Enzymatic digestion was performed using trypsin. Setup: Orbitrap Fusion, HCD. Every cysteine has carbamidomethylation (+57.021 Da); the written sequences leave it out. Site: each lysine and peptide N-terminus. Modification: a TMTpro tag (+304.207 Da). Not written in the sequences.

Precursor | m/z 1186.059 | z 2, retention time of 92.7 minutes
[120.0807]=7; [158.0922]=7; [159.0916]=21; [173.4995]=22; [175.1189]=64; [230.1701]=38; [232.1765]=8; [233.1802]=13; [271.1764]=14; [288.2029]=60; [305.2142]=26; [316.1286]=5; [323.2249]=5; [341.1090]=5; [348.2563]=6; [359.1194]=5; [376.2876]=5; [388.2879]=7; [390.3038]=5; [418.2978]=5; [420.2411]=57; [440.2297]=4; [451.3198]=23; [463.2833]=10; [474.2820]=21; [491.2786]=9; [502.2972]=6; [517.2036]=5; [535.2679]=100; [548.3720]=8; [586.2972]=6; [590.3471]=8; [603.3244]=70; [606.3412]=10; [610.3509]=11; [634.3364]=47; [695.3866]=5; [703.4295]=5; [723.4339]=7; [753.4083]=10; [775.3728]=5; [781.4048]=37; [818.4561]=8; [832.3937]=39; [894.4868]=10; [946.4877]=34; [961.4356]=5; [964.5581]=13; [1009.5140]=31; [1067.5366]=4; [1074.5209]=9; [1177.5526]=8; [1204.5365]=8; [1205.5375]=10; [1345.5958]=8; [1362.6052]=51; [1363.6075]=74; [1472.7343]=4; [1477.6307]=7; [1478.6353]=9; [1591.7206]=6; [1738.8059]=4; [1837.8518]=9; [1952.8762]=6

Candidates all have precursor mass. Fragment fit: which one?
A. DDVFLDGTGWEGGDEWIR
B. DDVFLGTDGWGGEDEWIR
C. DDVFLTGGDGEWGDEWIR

Select A (DDVFLDGTGWEGGDEWIR). b and y ions with a match: 16 for A, 12 for B and 12 for C.

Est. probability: 0.99
Peak annotations: 535.2679 b2; 1363.6075 y12 iso1; 603.3244 y4; 175.1189 y1; 288.2029 y2; 420.2411 b1; 1362.6052 y12; 634.3364 b3; 832.3937 y7; 781.4048 b4; 1009.5140 b6; 305.2142 tag ion; 474.2820 y3; 159.0916 immonium W; 271.1764 y2-NH3; 753.4083 a4; 606.3412 a3; 894.4868 b5; 1205.5375 y10 iso1; 1478.6353 y13 iso1; 1204.5365 y10; 1177.5526 prec-NH3++; 120.0807 immonium F; 158.0922 y1-NH3; 1477.6307 y13; 586.2972 y4-NH3; 316.1286 int WE; 961.4356 y8; 359.1194 int EGGD; 775.3728 y6